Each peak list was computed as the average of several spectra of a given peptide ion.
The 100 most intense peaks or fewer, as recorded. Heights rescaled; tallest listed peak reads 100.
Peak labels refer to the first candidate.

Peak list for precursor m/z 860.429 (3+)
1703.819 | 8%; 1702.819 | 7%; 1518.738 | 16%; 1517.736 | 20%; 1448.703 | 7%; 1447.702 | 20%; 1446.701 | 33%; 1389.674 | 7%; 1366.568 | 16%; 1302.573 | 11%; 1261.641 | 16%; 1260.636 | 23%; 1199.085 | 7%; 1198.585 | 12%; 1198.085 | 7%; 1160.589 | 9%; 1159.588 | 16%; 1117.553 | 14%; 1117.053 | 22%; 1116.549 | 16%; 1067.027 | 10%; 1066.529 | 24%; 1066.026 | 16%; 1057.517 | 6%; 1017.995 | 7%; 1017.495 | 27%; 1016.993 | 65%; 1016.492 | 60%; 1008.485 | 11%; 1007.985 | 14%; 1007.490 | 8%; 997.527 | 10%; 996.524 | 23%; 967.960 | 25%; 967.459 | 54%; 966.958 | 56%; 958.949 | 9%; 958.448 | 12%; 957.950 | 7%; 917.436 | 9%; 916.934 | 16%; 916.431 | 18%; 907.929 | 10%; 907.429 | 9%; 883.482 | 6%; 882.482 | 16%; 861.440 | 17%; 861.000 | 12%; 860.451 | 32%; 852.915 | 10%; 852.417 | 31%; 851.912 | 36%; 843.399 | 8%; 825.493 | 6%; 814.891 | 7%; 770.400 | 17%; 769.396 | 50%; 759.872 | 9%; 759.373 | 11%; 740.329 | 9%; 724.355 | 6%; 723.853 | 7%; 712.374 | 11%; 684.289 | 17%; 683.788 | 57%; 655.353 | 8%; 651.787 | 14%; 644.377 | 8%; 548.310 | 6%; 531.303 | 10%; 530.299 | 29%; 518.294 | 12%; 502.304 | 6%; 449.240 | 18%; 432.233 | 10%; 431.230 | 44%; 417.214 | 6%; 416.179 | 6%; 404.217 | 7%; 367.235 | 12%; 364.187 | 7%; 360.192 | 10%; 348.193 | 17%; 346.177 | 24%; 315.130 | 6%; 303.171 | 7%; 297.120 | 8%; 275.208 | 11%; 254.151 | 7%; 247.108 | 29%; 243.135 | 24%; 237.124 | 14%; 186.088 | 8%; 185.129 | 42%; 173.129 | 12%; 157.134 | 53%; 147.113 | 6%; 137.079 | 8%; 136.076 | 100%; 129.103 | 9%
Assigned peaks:
  136.076 Imm-Y
  1016.993 y19^2 iso1
  1016.492 y19^2
  966.958 y18^2
  967.459 y18^2 iso1
  157.134 a2
  769.396 y7
  431.230 b4-H2O
  185.129 b2
  851.912 y16^2
  1446.701 y13
  852.417 y16^2 iso1
  530.299 b5-H2O
  1017.495 y19^2 iso2
  967.960 y18^2 iso2
  1066.529 y20^2 iso1
  346.177 internal YTV-H2O
  996.524 y9
  1260.636 y11
  1117.053 y21^2 iso1
  1517.736 y14
  1447.702 y13 iso1
  449.240 b4
  916.431 y17^2
  770.400 y7 iso1
  348.193 b3
  916.934 y17^2 iso1
  1066.026 y20^2
  1116.549 y21^2
  1261.641 y11 iso1
  1159.588 y10
  1518.738 y14 iso1
  882.482 y8
  1117.553 y21^2 iso2
  1007.985 y19-NH3^2
  518.294 y4
  958.448 y18-NH3^2
  1198.585 y22^2 iso1
  1008.485 y19-NH3^2 iso1
  275.208 y2
  759.373 y14^2
  712.374 y6
  907.929 y17-H2O^2 iso1
  1067.027 y20^2 iso2
  997.527 y9 iso1
  852.915 y16^2 iso2
  531.303 b5-H2O iso1
  432.233 b4-H2O iso1
  759.872 y14^2 iso1
  129.103 y1-H2O
  917.436 y17^2 iso2
  907.429 y17-H2O^2
  958.949 y18-NH3^2 iso1
  1160.589 y10 iso1
  186.088 internal GQ
  843.399 y16-NH3^2
  297.120 internal EGQ-H2O
  1007.490 y19-H2O^2
  137.079 Imm-Y iso1
  1703.819 y16 iso1
  655.353 y5
  1198.085 y22^2
  1389.674 y12
  814.891 y15-NH3^2
  1448.703 y13 iso2
  723.853 y13^2
  364.187 internal YTV
  1017.995 y19^2 iso3
  1702.819 y16
  957.950 y18-H2O^2
  1199.085 y22^2 iso2
  548.310 b5
  315.130 internal EGQ
  147.113 y1
  416.179 internal TEGQ
  883.482 y8 iso1
  724.355 y13^2 iso1
  1057.517 y20-NH3^2
Sequence: ALYTVVTEGQAGETYNIGGHNEKK (prob. 0.99)
Modified residues: none
Formula: C112H175N31O39
Calculated mass: 2578.2663 Da
Intensity explained: 81%
Bond coverage: 20 of 23

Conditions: The sample was obtained from Escherichia coli. Note that fragmentation was by HCD.